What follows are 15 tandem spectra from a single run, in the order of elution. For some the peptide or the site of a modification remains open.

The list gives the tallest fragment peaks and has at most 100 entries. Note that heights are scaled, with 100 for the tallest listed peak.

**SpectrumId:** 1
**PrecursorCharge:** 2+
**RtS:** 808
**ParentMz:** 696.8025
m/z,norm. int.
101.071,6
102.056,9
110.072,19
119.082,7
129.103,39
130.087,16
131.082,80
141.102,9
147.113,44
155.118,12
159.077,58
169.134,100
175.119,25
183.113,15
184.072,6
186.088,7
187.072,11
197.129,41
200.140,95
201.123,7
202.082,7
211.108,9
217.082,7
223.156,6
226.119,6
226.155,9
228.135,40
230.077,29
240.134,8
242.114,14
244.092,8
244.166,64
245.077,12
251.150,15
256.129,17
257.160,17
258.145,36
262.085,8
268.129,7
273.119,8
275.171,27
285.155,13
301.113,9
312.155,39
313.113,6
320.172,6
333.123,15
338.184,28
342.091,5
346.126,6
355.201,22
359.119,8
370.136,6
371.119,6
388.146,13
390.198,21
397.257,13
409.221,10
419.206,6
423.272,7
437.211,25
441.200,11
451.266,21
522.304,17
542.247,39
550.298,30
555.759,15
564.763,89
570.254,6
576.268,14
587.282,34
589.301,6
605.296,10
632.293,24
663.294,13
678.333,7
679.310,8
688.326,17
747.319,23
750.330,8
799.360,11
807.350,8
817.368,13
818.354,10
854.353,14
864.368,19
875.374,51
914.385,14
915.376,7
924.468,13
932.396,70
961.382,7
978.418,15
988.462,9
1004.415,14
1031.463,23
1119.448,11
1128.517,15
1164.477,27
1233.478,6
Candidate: NLGENGGSSGENEK selected as M+1 (90%)
Cleavages seen: 10 of 13 | Protein's organism: Caenorhabditis elegans
Peak annotations: 102.056 E immonium; 129.103 y_1-H2O+; 130.087 y_1-NH3+; 147.113 y_1+; 184.072 internal GGS-H2O; 200.140 a_2+; 202.082 internal GGS; 211.108 b_2-NH3+; 228.135 b_2+; 257.160 a_3+; 258.145 y_2-H2O+; 268.129 b_3-NH3+; 285.155 b_3+; 301.113 internal GEN; 388.146 internal SGEN; 390.198 y_3+; 576.268 y_5+; 663.294 y_6+; 750.330 y_7+; 807.350 y_8+; 864.368 y_9+; 961.382 y_10-NH3+; 978.418 y_10+; 1164.477 y_12+

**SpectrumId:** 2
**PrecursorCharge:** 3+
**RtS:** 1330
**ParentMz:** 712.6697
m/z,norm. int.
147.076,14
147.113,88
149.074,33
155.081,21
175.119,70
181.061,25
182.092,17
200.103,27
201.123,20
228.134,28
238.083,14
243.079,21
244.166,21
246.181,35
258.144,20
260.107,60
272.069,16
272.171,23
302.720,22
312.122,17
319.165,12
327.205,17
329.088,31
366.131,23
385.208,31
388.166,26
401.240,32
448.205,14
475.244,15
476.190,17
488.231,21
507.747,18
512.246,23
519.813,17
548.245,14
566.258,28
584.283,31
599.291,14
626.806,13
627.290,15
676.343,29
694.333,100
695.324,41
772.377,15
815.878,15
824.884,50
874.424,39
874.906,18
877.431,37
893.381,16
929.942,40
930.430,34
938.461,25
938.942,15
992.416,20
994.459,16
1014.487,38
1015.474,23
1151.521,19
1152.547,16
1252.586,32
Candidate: MQQVSTAHTHHC[Carbamidomethyl]ETQAIR selected as M+1 (99%)
Cleavages seen: 9 of 17 | Protein's organism: Caenorhabditis elegans
Peak annotations: 175.119 y_1+; 243.079 b_2-NH3+; 260.107 b_2+; 388.166 b_3+; 507.747 y_8++; 626.806 y_10++; 695.324 y_11++; 772.377 y_13-H2O++; 815.878 y_14-H2O++; 824.884 y_14++; 874.424 y_15++; 877.431 y_7+; 929.942 y_16-NH3++; 938.461 y_16++; 1014.487 y_8+; 1151.521 y_9+; 1252.586 y_10+

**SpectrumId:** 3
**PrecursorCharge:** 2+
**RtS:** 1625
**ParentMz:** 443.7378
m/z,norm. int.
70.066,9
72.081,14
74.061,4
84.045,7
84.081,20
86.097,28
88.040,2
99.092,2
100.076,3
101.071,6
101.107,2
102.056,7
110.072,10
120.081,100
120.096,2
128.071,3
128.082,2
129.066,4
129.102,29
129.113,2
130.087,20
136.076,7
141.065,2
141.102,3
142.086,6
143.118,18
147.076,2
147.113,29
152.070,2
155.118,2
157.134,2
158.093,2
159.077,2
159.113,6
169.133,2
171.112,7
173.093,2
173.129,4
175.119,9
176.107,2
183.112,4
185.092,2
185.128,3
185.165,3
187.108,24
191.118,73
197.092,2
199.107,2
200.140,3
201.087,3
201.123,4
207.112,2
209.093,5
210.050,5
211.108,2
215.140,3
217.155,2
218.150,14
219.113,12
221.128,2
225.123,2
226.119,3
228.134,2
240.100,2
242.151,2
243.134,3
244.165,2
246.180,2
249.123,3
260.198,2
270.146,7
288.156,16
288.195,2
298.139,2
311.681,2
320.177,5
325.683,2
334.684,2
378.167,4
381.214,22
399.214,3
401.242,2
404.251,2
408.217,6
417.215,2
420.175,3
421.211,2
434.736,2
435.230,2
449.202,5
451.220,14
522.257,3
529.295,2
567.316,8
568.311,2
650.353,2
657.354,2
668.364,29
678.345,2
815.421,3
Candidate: AFTK[Carboxymethyl]YAK (75%)
Peak annotations: 74.061 T immonium; 84.081 K-NH3 immonium; 101.107 K immonium; 120.081 F immonium; 129.102 y_1-H2O+; 130.087 y_1-NH3+; 136.076 Y immonium; 147.113 y_1+; 191.118 a_2+; 200.140 y_2-H2O+; 201.123 y_2-NH3+; 218.150 y_2+; 219.113 b_2+; 221.128 internal FT-CO; 249.123 internal FT; 270.146 internal TK[Carboxymethyl]-H2O; 288.156 internal TK[Carboxymethyl]; 325.683 y_5-H2O++; 334.684 y_5++; 381.214 y_3+; 399.214 y_6-H2O++; 408.217 y_6++; 421.211 internal K[Carboxymethyl]YA; 434.736 precursor-H2O++; 435.230 precursor-NH3++; 451.220 internal TK[Carboxymethyl]Y; 522.257 internal TK[Carboxymethyl]YA; 567.316 y_4+; 650.353 y_5-H2O+; 668.364 y_5+; 815.421 y_6+

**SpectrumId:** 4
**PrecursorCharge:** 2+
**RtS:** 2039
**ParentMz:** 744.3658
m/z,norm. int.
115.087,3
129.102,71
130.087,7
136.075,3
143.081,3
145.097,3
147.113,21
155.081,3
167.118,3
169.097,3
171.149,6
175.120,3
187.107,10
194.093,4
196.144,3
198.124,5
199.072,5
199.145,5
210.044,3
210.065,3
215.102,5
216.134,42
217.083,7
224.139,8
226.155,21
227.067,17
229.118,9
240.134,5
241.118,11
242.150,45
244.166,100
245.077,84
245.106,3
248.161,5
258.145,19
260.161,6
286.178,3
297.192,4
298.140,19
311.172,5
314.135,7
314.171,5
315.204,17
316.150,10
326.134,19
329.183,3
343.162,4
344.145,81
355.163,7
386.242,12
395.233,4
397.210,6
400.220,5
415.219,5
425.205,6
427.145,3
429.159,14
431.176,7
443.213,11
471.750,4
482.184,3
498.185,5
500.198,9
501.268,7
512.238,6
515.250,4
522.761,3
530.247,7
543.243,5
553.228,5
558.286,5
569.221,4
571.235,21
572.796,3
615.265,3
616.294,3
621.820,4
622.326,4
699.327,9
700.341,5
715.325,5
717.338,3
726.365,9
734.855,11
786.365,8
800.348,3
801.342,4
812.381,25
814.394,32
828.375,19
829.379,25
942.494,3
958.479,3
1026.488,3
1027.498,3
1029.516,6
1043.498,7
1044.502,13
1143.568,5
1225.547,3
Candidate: EDVVSKP[Oxidation]TDDAAPK (45%)
Peak annotations: 115.087 internal AA-CO; 129.102 y_1-H2O+; 130.087 y_1-NH3+; 143.081 internal AA; 147.113 y_1+; 169.097 internal AP; 171.149 internal VV-CO; 187.107 internal VS; 198.124 internal SK-H2O; 199.145 internal VV; 215.102 internal DV; 216.134 internal SK; 217.083 a_2+; 226.155 y_2-H2O+; 227.067 b_2-H2O+; 240.134 internal AAP; 242.150 internal KP[Oxidation]; 244.166 y_2+; 245.077 b_2+; 286.178 internal VVS; 297.192 y_3-H2O+; 311.172 internal SKP[Oxidation]-H2O; 314.171 internal DVV; 315.204 y_3+; 316.150 a_3+; 326.134 b_3-H2O+; 329.183 internal SKP[Oxidation]; 344.145 b_3+; 355.163 internal DAAP; 386.242 y_4+; 415.219 a_4+; 425.205 b_4-H2O+; 443.213 b_4+; 501.268 y_5+; 512.238 b_5-H2O+; 530.247 b_5+; 572.796 y_11++; 616.294 y_6+; 622.326 y_12++; 699.327 y_7-H2O+; 717.338 y_7+; 812.381 y_8-H2O+; 958.479 y_9+; 1027.498 y_10-H2O+

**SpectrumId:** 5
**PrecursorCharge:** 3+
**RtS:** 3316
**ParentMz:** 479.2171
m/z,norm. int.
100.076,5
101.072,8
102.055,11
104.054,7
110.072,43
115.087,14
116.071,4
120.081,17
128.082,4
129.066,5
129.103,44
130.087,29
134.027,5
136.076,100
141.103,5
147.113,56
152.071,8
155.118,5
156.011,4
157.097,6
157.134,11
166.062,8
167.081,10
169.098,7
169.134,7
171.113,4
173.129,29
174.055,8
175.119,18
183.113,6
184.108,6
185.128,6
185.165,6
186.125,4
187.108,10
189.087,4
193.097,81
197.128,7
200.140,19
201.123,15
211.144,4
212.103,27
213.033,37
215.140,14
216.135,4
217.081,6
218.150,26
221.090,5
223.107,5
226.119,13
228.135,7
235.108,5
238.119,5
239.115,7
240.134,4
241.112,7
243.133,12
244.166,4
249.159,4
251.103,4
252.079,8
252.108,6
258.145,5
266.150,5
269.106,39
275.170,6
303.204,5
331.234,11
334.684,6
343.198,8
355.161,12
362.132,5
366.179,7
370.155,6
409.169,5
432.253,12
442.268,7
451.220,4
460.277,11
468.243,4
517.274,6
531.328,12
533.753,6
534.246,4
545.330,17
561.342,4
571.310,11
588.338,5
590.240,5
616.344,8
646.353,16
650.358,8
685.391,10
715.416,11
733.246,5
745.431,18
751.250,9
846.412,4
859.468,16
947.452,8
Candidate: no confident match

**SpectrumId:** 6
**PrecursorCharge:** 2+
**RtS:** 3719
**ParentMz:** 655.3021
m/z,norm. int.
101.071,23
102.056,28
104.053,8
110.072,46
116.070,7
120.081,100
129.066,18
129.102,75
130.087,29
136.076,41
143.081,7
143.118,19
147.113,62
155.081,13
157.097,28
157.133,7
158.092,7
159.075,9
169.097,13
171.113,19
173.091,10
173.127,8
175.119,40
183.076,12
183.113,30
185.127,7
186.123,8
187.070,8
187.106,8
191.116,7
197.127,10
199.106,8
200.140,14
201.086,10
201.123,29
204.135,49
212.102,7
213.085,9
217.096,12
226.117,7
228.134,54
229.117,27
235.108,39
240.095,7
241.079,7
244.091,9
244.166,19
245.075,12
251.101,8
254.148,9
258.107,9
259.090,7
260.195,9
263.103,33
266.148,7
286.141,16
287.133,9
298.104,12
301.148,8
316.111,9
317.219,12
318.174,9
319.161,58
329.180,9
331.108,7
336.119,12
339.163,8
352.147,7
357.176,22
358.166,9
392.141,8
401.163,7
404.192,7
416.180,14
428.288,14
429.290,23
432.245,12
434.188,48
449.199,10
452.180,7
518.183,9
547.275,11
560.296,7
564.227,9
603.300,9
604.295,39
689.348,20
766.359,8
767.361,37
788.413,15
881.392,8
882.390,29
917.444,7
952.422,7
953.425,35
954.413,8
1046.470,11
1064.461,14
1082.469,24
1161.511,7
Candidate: FDEEVEQDGIK selected as M+1 (99%)
Cleavages seen: 10 of 10 | Protein's organism: Caenorhabditis elegans
Peak annotations: 101.071 Q immonium; 102.056 E immonium; 120.081 F immonium; 129.102 y_1-H2O+; 130.087 y_1-NH3+; 147.113 y_1+; 235.108 a_2+; 260.195 y_2+; 263.103 b_2+; 286.141 internal DGI; 317.219 y_3+; 339.163 internal VEQ-H2O; 357.176 internal VEQ; 392.141 b_3+; 432.245 y_4+; 560.296 y_5+; 689.348 y_6+; 788.413 y_7+; 917.444 y_8+; 1161.511 y_10+

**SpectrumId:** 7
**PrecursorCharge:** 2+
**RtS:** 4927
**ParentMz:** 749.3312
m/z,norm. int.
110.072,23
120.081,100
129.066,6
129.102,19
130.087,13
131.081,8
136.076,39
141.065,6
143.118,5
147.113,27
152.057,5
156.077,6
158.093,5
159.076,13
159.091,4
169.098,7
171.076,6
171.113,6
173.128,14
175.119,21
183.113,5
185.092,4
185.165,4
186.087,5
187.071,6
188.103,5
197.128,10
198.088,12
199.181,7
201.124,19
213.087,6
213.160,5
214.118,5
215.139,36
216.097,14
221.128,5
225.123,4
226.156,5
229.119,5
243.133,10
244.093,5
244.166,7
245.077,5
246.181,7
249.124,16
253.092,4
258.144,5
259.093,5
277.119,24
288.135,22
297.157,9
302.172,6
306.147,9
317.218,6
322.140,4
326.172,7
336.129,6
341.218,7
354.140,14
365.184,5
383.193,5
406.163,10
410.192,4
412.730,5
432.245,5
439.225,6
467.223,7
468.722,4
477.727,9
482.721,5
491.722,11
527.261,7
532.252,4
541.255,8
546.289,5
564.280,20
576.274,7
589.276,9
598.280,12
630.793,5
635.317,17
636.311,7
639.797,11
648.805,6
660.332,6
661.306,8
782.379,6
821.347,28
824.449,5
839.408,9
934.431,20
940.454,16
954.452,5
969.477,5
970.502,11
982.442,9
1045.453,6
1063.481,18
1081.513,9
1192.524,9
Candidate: GTFEELC[Carbamidomethyl]N[Deamidated]NDAVK (90%); alternatively GTFEELC[Carbamidomethyl]NN[Deamidated]DAVK (5%)
Same sequence; the site is what is uncertain.
Cleavages seen: 10 of 12 | Protein's organism: Caenorhabditis elegans
Peak annotations, taking the likeliest candidate: 120.081 F immonium; 129.102 y_1-H2O+; 130.087 y_1-NH3+; 131.081 a_2+; 141.065 b_2-H2O+; 147.113 y_1+; 159.076 b_2+; 246.181 y_2+; 288.135 b_3-H2O+; 306.147 b_3+; 317.218 y_3+; 406.163 internal FEE; 432.245 y_4+; 546.289 y_5+; 821.347 y_7+; 934.431 y_8+; 1063.481 y_9+; 1192.524 y_10+

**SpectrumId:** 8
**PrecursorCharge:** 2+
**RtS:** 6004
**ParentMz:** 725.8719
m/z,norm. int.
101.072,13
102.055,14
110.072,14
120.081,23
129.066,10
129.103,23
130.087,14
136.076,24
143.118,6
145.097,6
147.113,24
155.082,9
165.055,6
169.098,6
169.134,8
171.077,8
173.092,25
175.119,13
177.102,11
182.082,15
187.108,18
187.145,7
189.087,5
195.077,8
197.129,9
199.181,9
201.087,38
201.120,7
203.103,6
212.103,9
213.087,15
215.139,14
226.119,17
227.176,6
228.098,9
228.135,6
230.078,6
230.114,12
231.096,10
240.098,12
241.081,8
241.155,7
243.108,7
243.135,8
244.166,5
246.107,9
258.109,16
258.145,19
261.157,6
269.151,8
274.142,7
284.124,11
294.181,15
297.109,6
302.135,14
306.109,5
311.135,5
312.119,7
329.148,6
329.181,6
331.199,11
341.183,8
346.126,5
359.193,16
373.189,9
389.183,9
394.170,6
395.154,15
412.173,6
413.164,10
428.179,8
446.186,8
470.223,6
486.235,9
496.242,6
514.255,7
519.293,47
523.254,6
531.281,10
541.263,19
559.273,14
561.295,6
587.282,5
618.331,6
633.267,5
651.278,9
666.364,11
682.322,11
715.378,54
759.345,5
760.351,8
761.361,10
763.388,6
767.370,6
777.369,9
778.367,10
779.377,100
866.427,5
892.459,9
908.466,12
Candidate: QEATINQFPQFK (90%)
Cleavages seen: 7 of 11
Peak annotations: 101.072 a_1+; 102.055 E immonium; 120.081 F immonium; 129.103 y_1-H2O+; 130.087 y_1-NH3+; 147.113 y_1+; 230.114 a_2+; 240.098 b_2-H2O+; 241.081 b_2-NH3+; 258.109 b_2+; 284.124 internal EAT-H2O; 294.181 y_2+; 302.135 internal EAT; 311.135 b_3-H2O+; 312.119 b_3-NH3+; 329.148 b_3+; 329.181 internal TIN; 373.189 internal QFP; 413.164 b_4-NH3+; 519.293 y_4+; 666.364 y_5+; 767.370 b_7-H2O+; 908.466 y_7+

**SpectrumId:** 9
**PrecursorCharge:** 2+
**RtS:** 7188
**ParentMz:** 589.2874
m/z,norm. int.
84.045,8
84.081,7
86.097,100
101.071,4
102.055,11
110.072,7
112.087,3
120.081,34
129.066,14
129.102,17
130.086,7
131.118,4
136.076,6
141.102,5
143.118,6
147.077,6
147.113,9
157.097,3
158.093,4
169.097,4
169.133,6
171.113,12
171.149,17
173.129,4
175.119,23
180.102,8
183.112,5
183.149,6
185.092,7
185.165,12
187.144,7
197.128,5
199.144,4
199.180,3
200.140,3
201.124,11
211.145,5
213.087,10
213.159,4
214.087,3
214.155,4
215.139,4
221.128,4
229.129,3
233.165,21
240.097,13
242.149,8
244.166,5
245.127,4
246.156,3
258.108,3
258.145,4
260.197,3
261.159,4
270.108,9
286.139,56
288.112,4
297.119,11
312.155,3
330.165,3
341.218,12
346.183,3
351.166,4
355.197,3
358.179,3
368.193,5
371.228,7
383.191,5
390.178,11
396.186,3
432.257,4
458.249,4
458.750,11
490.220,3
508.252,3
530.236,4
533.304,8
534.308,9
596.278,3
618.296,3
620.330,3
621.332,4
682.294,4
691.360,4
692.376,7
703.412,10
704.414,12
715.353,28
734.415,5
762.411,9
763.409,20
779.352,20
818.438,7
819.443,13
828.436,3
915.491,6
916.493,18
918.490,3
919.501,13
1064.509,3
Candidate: LGDLPAW[Dioxidation]M[Oxidation]AR (85%)
Cleavages seen: 6 of 9 | Protein's organism: Caenorhabditis elegans
Peak annotations: 86.097 L/I immonium; 112.087 R-NH3 immonium; 143.118 a_2+; 158.093 y_1-NH3+; 171.113 b_2+; 175.119 y_1+; 229.129 y_2-NH3+; 246.156 y_2+; 258.145 a_3+; 286.139 b_3+; 358.179 y_6-CH4SO++; 383.191 internal GDLP; 390.178 y_6++; 618.296 y_5-CH4SO+; 682.294 y_5+; 715.353 y_6-CH4SO+; 779.352 y_6+; 828.436 y_7-CH4SO+

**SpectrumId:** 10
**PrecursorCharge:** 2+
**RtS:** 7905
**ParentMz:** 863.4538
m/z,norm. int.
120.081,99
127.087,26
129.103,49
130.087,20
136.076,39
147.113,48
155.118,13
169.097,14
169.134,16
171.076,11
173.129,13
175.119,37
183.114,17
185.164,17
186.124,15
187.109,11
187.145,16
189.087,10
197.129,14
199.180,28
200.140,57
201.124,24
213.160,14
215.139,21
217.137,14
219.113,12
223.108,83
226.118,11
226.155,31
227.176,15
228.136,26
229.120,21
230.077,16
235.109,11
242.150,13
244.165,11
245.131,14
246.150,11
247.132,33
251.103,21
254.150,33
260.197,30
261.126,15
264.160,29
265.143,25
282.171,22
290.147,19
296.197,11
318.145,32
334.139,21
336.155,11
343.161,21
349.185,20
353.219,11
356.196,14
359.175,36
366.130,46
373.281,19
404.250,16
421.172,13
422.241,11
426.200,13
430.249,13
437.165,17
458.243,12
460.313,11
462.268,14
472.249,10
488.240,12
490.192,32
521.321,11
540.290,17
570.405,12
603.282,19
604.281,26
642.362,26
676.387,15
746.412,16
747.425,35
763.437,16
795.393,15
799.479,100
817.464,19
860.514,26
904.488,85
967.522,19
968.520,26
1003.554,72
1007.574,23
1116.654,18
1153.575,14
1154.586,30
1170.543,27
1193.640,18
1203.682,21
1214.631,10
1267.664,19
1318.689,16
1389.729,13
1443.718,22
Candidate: TSFADSLVSANAVISSR selected as M+1 (90%)
Cleavages seen: 12 of 16 | Protein's organism: Caenorhabditis elegans
Peak annotations: 120.081 F immonium; 171.076 b_2-H2O+; 175.119 y_1+; 189.087 b_2+; 318.145 b_3-H2O+; 334.139 internal FAD; 336.155 b_3+; 349.185 y_3+; 356.196 internal ANAV; 421.172 internal SFAD; 462.268 y_4+; 746.412 y_7+; 817.464 y_8+; 904.488 y_9+; 1003.554 y_10+; 1116.654 y_11+; 1203.682 y_12+; 1318.689 y_13+; 1389.729 y_14+

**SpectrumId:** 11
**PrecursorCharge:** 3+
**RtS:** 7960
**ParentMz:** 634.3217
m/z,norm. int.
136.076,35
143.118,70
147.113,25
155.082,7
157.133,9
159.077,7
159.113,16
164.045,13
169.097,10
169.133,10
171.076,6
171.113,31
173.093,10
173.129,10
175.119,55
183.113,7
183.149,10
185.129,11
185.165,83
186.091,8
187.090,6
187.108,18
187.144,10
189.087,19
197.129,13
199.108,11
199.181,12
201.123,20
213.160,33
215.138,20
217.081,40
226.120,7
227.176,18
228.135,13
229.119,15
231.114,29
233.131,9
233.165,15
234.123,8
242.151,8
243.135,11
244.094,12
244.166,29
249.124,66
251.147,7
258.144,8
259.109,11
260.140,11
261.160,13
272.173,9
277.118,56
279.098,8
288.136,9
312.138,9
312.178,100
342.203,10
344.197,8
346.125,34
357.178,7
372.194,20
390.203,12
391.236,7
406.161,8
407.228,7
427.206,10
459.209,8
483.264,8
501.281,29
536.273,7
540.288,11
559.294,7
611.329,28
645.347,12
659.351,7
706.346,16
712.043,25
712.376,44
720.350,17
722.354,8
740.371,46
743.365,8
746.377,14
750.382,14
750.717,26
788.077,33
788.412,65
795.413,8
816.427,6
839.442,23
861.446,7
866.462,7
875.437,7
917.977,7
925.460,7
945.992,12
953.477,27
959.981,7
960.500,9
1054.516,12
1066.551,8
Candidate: EFLVSEELNVEAIDHR selected as M+1 (99%)
Cleavages seen: 11 of 15 | Protein's organism: Caenorhabditis elegans
Peak annotations: 175.119 y_1+; 249.124 a_2+; 259.109 b_2-H2O+; 277.118 b_2+; 312.178 y_2+; 346.125 internal SEE; 357.178 internal ELN; 372.194 b_3-H2O+; 390.203 b_3+; 427.206 y_3+; 459.209 internal SEEL; 540.288 y_4+; 611.329 y_5+; 706.346 y_12++; 722.354 y_6-H2O+; 740.371 y_6+; 839.442 y_7+; 953.477 y_8+

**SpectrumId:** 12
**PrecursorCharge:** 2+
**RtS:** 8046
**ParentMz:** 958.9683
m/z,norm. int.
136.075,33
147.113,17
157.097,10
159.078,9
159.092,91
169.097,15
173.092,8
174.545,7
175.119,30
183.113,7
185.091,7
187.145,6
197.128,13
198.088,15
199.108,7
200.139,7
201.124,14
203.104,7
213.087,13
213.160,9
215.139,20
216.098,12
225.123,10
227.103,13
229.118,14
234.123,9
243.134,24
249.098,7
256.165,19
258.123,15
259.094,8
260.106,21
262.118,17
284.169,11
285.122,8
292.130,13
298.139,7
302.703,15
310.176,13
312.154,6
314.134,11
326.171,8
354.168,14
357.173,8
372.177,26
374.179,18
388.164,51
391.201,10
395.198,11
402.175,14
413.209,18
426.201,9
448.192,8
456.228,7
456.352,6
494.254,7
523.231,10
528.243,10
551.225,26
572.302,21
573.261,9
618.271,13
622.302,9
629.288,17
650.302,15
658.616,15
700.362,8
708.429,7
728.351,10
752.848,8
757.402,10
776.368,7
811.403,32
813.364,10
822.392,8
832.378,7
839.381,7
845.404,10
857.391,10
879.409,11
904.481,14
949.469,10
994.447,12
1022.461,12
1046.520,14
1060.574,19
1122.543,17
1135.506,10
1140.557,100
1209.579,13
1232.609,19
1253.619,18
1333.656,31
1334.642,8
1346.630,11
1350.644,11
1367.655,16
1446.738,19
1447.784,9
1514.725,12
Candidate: GSAWFNLPATELTDEHK selected as M+1 (99%)
Cleavages seen: 10 of 16 | Protein's organism: Caenorhabditis elegans
Peak annotations: 147.113 y_1+; 159.092 W immonium; 198.088 b_3-H2O+; 216.098 b_3+; 284.169 y_2+; 374.179 a_4+; 395.198 y_3-H2O+; 402.175 b_4+; 413.209 y_3+; 448.192 internal WFN; 528.243 y_4+; 629.288 y_5+; 776.368 b_7+; 949.469 precursor-H2O++; 1122.543 y_10-H2O+; 1140.557 y_10+; 1253.619 y_11+; 1350.644 y_12-NH3+; 1367.655 y_12+; 1514.725 y_13+

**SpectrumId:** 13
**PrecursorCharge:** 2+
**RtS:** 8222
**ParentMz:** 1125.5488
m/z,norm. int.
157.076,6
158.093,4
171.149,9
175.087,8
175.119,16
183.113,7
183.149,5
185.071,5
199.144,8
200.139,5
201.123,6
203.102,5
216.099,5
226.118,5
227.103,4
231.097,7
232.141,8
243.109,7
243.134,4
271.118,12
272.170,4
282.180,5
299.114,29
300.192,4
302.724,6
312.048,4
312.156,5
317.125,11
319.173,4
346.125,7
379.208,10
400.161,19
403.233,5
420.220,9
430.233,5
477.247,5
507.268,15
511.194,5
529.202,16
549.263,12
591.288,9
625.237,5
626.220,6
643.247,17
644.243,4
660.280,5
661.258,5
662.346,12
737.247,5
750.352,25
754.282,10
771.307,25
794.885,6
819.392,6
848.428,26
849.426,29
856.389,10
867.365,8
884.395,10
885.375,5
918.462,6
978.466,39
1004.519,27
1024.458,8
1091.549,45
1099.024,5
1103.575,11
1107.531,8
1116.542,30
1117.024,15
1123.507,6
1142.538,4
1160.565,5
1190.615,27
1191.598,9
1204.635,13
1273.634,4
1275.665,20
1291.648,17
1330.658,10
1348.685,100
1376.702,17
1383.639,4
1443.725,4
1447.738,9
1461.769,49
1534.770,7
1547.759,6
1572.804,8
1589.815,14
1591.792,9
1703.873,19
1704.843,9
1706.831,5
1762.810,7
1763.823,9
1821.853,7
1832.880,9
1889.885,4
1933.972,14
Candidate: W[Oxidation]NTENQLGTVIEVNEQFGR (75%)
Peak annotations: 158.093 y_1-NH3+; 175.087 a_1+; 175.119 y_1+; 183.113 internal TV-H2O; 201.123 internal TV; 203.102 internal TE-CO; 216.099 internal NT; 231.097 internal TE; 232.141 y_2+; 243.109 internal NQ; 243.134 internal IE; 299.114 b_2-H2O+; 317.125 b_2+; 379.208 y_3+; 400.161 b_3-H2O+; 507.268 y_4+; 529.202 b_4-H2O+; 643.247 b_5-H2O+; 661.258 b_5+; 750.352 y_6+; 771.307 b_6-H2O+; 849.426 y_7+; 884.395 b_7-H2O+; 885.375 b_7-NH3+; 978.466 y_8+; 1091.549 y_9+; 1116.542 precursor-H2O++; 1117.024 precursor-NH3++; 1190.615 y_10+; 1348.685 y_12+; 1461.769 y_13+; 1572.804 y_14-NH3+; 1589.815 y_14+; 1703.873 y_15+; 1933.972 y_17+

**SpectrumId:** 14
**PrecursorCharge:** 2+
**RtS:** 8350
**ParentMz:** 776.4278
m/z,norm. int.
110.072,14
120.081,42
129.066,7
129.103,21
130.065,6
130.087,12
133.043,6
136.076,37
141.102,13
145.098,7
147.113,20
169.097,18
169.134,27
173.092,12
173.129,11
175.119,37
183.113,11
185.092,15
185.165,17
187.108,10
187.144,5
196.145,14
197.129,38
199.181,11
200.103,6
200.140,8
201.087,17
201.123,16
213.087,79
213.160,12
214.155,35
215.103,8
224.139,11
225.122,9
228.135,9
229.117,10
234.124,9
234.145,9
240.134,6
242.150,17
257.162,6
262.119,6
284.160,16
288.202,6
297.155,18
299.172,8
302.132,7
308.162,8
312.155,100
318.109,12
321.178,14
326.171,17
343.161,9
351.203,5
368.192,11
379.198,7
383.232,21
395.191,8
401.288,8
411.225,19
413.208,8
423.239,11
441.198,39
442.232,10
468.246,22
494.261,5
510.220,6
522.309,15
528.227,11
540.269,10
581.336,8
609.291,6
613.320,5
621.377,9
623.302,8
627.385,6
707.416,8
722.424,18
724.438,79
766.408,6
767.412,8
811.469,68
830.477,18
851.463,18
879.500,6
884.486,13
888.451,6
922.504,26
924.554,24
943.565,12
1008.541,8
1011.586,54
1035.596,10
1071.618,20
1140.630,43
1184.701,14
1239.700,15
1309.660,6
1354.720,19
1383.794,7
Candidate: VPDVESLSPPEILR selected as M+1 (99%)
Cleavages seen: 11 of 13 | Protein's organism: Caenorhabditis elegans
Peak annotations: 169.134 a_2+; 175.119 y_1+; 197.129 b_2+; 284.160 a_3+; 288.202 y_2+; 312.155 b_3+; 383.232 a_4+; 401.288 y_3+; 411.225 b_4+; 441.198 internal PDVE; 540.269 b_5+; 609.291 b_6-H2O+; 627.385 y_5+; 707.416 y_6-NH3+; 724.438 y_6+; 767.412 precursor-NH3++; 811.469 y_7+; 924.554 y_8+; 1011.586 y_9+; 1140.630 y_10+; 1239.700 y_11+; 1354.720 y_12+

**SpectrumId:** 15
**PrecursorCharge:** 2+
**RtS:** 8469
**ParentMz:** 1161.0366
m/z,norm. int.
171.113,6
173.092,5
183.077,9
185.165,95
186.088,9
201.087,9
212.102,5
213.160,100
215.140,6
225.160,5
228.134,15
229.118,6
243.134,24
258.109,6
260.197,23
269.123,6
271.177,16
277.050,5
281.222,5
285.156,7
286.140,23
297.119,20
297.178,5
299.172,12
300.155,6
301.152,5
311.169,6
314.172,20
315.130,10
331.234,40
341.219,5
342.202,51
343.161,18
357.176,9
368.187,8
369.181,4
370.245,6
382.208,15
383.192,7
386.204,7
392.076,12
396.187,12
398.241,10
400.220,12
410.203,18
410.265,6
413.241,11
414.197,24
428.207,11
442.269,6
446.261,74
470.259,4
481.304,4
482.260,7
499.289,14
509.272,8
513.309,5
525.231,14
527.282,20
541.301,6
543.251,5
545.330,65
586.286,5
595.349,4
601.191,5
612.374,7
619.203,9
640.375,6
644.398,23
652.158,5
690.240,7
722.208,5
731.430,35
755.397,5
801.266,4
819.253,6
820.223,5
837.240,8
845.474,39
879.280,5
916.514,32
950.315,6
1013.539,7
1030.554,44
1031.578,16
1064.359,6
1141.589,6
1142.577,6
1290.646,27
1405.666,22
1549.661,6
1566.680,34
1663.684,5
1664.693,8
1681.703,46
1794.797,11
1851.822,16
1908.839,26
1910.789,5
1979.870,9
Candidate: no confident match

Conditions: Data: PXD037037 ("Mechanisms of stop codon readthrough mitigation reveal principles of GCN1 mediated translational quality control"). The study's record names Caenorhabditis elegans and Homo sapiens. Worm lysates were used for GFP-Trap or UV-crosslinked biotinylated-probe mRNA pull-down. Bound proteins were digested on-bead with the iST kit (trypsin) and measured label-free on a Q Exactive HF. Proteins were digested with trypsin. Fragmentation was carried out by HCD, with Q Exactive HF as the instrument.